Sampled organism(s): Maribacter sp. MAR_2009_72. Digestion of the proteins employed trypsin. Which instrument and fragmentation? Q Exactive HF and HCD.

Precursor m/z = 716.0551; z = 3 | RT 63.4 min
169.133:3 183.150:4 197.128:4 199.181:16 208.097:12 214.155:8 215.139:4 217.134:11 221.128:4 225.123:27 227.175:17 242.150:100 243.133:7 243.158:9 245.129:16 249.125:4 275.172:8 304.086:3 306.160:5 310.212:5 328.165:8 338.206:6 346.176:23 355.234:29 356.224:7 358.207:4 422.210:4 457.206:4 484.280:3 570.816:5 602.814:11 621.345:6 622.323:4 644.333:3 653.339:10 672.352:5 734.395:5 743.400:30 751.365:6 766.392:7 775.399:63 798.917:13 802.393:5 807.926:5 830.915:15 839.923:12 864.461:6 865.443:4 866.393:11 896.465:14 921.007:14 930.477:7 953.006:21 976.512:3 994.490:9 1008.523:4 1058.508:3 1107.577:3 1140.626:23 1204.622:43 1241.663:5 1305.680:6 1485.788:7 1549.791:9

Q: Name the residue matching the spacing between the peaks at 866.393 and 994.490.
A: The gap equals 128.097 and corresponds to lysine (K), which has a residue mass of 128.095.

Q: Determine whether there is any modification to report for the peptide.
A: Yes. Modification entry: oxidation on M16.

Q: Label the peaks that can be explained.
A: 275.172 y3, 422.210 y4, 622.323 y6, 751.365 y7, 866.393 y8, 994.490 y9, 1107.577 y10, 1204.622 y11, 602.814 y11^2, 1305.680 y12, 653.339 y12^2, 1549.791 y14, 775.399 y14^2, 839.923 y15^2, 896.465 y16^2, 953.006 y17^2, 242.150 b2, 355.234 b3, 358.207 y4-CH4SO, 802.393 y8-CH4SO, 1140.626 y11-CH4SO, 570.816 y11-CH4SO^2, 621.345 y12-CH4SO^2, 644.333 y12-H2O^2, 1485.788 y14-CH4SO, 743.400 y14-CH4SO^2, 766.392 y14-H2O^2, 807.926 y15-CH4SO^2, 830.915 y15-H2O^2, 864.461 y16-CH4SO^2, 921.007 y17-CH4SO^2, 1008.523 y18-NH3^2, 225.123 b2-NH3, 338.206 b3-NH3, 214.155 a2, 199.181 internal LL-CO, 215.139 internal LE-CO, 217.134 internal PF-CO, 221.128 internal FT-CO, 227.175 internal LL, 243.133 internal LE, 245.129 internal PF, 249.125 internal FT, 328.165 internal PFT-H2O, 346.176 internal PFT, 484.280 internal QLLE

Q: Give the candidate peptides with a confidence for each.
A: {"LQLLEPFTPIKDESLM[+15.9949]GAK": "secure, 99%"}

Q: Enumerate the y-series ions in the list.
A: y3, y4, y6, y7, y8, y9, y10, y11, y12, y14, y15, y16 and y17.

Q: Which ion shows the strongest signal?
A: The ion observed at m/z 242.150 is b2. It represents the first 2 residues (LQ), charge 1+.

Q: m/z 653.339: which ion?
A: That peak, m/z 653.339, is y12^2: the last 12 residues (TPIKDESLMGAK), charge 2+.

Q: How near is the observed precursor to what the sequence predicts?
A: Calc. m/z 716.0537, error +2.0 ppm.